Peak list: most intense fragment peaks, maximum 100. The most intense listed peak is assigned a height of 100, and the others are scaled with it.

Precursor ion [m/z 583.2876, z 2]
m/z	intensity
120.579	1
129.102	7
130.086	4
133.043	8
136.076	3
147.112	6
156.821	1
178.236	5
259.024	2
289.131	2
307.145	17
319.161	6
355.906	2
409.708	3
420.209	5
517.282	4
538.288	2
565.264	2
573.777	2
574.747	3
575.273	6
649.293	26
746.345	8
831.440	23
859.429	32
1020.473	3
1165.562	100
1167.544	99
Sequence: YREAEPLC[Carbamidomethyl]K, near certain
PTMs: carbamidomethylation on C8
Chemical formula: C50H80N14O16S
Precursor error: +0.8 ppm
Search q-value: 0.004
Precursor neutral mass: 1164.561 Da
Assignments: 129.102 y(1)-H2O; 130.086 y(1)-NH3; 133.043 imm. C(cam); 136.076 imm. Y; 147.112 y(1); 289.131 y(2)-H2O; 307.145 y(2); 517.282 y(4); 649.293 b(5); 746.345 b(6); 831.440 a(7); 859.429 b(7); 1165.562 parent

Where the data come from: Species listed for the study: Spodoptera frugiperda and Trichoplusia ni. The sample: strain: High Five; material: cells; extract: tryptic peptides, high pH reversed-phase prefractionated; method: MaxQuant Andromeda peak list, HCD FTMS. The digest was prepared with trypsin. Processing: isotope clusters collapsed and converted to charge 1; other peaks left as measured.